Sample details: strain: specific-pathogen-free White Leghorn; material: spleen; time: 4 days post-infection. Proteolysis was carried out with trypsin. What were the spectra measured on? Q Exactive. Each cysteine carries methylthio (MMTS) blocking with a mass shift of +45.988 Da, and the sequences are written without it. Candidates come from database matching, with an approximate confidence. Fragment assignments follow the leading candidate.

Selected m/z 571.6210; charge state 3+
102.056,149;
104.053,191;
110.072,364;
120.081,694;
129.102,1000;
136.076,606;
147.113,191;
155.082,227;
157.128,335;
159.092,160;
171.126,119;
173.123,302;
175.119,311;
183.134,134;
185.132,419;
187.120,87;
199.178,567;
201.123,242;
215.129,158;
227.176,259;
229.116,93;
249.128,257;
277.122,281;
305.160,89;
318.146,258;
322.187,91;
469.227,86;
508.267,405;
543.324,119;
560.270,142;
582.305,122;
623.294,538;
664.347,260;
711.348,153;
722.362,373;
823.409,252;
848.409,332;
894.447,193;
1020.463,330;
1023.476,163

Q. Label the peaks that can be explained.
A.
imm(E): 102.056
imm(M): 104.053
imm(F): 120.081
imm(Y): 136.076
imm(W): 159.092
y1: 175.119
y2-NH3: 305.160
int(PGY): 318.146
y2: 322.187
y3: 508.267
int(PGYLE): 560.270
y4: 623.294
y5: 722.362
y6: 823.409
y7: 894.447

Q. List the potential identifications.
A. MKPGYLEATVDWFR, probability 0.99

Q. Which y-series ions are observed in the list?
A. y1, y2, y3, y4, y5, y6 and y7.

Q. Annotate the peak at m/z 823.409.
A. The m/z 823.409 peak is y6, meaning the last 6 residues (TVDWFR), charge 1+.

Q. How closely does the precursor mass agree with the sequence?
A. The error is +1.1 ppm, given a calculated m/z of 571.6203.

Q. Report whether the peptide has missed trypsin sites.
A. None.